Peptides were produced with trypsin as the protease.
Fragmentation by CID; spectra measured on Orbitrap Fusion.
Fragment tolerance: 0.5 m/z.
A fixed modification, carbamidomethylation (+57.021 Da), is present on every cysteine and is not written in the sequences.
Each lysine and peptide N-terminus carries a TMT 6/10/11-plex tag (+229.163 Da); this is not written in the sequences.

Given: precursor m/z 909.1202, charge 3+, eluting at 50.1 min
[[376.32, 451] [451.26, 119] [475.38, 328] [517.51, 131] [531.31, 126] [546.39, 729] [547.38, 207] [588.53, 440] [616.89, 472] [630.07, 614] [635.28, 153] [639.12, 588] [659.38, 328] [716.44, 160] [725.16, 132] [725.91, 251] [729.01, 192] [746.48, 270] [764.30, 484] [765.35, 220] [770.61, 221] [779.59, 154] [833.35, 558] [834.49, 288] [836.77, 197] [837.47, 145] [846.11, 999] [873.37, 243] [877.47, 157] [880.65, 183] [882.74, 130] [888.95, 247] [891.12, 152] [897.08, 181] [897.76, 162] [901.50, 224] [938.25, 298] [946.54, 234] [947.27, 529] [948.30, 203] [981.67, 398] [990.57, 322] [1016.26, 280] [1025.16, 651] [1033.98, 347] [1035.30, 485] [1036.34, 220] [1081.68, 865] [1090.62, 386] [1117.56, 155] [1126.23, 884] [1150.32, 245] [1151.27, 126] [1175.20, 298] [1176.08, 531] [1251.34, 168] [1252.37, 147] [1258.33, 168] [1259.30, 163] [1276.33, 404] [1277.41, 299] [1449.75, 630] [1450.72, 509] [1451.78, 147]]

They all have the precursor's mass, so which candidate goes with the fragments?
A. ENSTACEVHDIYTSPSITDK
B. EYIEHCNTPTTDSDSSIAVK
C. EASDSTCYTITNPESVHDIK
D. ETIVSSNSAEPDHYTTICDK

Answer B: EYIEHCNTPTTDSDSSIAVK. In terms of matched b and y ions, the counts are 3 for A, 29 for B, 4 for C and 7 for D.

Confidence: 99%
Peaks accounted for:
mz,ion
376.32,y1
451.26,b5 2+
475.38,y2
531.31,b6 2+
546.39,y3
547.38,y3 isotope
588.53,b7 2+
635.28,b3
639.12,b8 2+
659.38,y4
716.44,y12-H2O 2+
725.16,y12 2+
729.01,b10-H2O 2+
746.48,y5
764.30,b4
765.35,b4 isotope
833.35,y6 or y14 2+
836.77,b12-H2O 2+
846.11,b12 2+
873.37,a5
901.50,b5
947.27,b14 2+
981.67,y16 2+
990.57,b15 2+
1033.98,b16 2+
1035.30,y8
1036.34,y8 isotope
1090.62,b17 2+
1126.23,b18 2+
1150.32,y9
1151.27,y9 isotope
1276.33,b8
1277.41,b8 isotope
1449.75,y12
1450.72,y12 isotope